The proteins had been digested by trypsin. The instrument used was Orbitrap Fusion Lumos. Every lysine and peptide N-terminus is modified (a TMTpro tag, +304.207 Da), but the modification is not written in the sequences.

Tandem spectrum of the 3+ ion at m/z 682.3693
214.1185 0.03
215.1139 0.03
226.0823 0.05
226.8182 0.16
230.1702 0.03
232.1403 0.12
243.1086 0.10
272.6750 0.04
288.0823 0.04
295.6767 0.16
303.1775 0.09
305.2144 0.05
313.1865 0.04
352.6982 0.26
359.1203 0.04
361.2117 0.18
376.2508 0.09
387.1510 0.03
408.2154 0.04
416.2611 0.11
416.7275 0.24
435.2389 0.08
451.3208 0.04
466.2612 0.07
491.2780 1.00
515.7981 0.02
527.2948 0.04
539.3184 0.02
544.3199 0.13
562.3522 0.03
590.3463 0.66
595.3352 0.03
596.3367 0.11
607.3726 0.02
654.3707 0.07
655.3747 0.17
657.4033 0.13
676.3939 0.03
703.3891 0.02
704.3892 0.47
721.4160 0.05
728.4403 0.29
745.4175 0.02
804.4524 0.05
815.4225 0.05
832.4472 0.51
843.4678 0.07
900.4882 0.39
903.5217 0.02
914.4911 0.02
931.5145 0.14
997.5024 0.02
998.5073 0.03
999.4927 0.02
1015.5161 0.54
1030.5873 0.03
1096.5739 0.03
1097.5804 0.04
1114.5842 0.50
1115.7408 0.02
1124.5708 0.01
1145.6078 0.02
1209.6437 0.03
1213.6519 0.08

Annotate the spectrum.
232.1403 y2 +GR | 303.1775 y3 +A | 416.2611 y4 +L | 544.3199 y5 +Q | 657.4033 y6 +L | 728.4403 y7 +A | 843.4678 y8 +D | 900.4882 y9 +G | 1015.5161 y10 +D | 1114.5842 y11 +V | 1213.6519 y12 +V | 376.2508 b1 +A | 491.2780 b2 +D | 590.3463 b3 +V | 704.3892 b4 +N | 832.4472 b5 +Q | 931.5145 b6 +V | 1030.5873 b7 +V | 1145.6078 b8 +D | 215.1139 y2-NH3 | 527.2948 y5-NH3 | 997.5024 y10-H2O | 1096.5739 y11-H2O | 815.4225 b5-NH3 | 914.4911 b6-NH3 | 562.3522 a3 | 676.3939 a4 | 804.4524 a5 | 903.5217 a6 | 214.1185 int. VN | 243.1086 int. NQ | 288.0823 int. DGD | 313.1865 int. ALQ | 359.1203 int. DGDA | 387.1510 int. VDGD | 305.2144 tag ion | 1097.5804 y11-H2O isotope

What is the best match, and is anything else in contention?
ADVNQVVDGDALQLAGR
Match probability: 99%

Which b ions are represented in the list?
b1, b2, b3, b4, b5, b6, b7 and b8.

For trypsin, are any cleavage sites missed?
It has none.

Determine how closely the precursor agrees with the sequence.
The calculated m/z comes out at 682.3697, for an error of -0.6 ppm.

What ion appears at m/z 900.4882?
Ion: y9. m/z: 900.4882. Corresponds to the last 9 residues (GDALQLAGR), charge 1+.